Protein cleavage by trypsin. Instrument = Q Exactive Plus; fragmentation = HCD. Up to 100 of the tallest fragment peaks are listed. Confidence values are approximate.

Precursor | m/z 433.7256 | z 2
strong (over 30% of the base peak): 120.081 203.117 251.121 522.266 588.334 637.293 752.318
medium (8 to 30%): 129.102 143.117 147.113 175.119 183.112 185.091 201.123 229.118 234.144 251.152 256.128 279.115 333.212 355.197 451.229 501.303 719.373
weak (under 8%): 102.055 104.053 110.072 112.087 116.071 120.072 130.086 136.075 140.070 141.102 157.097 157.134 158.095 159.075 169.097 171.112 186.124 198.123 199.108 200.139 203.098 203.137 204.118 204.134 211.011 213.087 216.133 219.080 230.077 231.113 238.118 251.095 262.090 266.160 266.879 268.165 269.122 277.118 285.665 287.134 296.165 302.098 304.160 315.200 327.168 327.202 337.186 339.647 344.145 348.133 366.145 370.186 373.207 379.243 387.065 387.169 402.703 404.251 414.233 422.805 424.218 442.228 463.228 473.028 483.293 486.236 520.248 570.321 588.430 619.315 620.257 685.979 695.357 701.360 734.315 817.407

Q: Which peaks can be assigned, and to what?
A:
- 147.113: y1 +K
- 234.144: y2 +S
- 333.212: y3 +V
- 404.251: y4 +A
- 501.303: y5 +P
- 251.152: y5^2
- 588.334: y6 +S
- 719.373: y7 +M
- 279.115: b2 +FM
- 366.145: b3 +S
- 129.102: y1-H2O
- 130.086: y1-NH3
- 216.133: y2-H2O
- 315.200: y3-H2O
- 483.293: y5-H2O
- 570.321: y6-H2O
- 285.665: y6-H2O^2
- 701.360: y7-H2O
- 348.133: b3-H2O
- 251.121: a2
- 141.102: int. PA-CO
- 143.117: int. AV-CO
- 157.097: int. SP-CO
- 169.097: int. PA
- 171.112: int. AV
- 185.091: int. SP
- 219.080: int. MS
- 238.118: int. SPA-H2O
- 256.128: int. SPA
- 268.165: int. PAV
- 355.197: int. SPAV
- 387.169: int. MSPA
- 104.053: imm. M
- 120.081: imm. F

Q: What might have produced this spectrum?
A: FMSPAVSK, very high, 99%
Looks chimeric with: LDDAFER [z=2] - y1 175.119, b2 229.118, y2 304.160, b3 344.145, y3 451.229, y4 522.266, y5 637.293, y6 752.318